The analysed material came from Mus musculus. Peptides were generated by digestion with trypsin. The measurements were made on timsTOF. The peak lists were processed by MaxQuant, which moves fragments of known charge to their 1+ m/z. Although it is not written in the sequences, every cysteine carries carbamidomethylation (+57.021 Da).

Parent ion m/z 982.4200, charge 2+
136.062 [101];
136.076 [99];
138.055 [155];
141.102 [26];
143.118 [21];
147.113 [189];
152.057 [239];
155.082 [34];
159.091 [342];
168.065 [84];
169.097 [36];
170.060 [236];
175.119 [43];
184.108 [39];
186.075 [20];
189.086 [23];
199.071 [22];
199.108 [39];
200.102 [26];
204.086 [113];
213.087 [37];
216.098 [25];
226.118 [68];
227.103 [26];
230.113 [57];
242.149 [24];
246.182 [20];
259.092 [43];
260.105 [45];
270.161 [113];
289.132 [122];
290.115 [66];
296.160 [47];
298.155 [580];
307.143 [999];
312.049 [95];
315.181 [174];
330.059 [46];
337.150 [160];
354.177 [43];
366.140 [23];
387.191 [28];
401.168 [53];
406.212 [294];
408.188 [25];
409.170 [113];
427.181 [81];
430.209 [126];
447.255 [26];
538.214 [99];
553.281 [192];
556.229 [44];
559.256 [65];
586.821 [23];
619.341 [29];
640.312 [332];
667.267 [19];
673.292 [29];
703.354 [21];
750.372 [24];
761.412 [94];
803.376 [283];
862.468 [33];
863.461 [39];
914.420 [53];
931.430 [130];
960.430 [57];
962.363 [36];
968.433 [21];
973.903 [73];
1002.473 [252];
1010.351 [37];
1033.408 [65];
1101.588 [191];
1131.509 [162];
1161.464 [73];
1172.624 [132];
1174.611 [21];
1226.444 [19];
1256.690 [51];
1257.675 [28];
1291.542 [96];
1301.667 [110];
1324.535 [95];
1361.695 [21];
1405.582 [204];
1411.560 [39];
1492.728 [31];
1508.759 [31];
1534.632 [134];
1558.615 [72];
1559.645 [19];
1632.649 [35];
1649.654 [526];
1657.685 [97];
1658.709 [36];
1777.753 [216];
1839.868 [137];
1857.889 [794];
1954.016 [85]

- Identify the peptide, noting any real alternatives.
  WKDENCEAQYSFVCK
Confidence in the match: near certain, 99%
Lower-ranked matches: nothing close

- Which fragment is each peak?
  immonium Y = 136.076, y1 = 147.113, immonium W = 159.091, int AQ = 200.102, int VC = 260.105, y2-H2O = 289.132, y2-NH3 = 290.115, b2-NH3 = 298.155, y2 = 307.143, b2 = 315.181, y3 = 406.212, b3 = 430.209, y4 = 553.281, b4 = 559.256, y5 = 640.312, b5 = 673.292, y6 = 803.376, y7 = 931.430, b7 = 962.363, p-NH3^2 = 973.903, y8 = 1002.473, b8 = 1033.408, y9 = 1131.509, b9 = 1161.464, y10 = 1291.542, b10 = 1324.535, y11 = 1405.582, b11 = 1411.560, y12 = 1534.632, b12 = 1558.615, y13-NH3 = 1632.649, y13 = 1649.654, b13 = 1657.685, y14 = 1777.753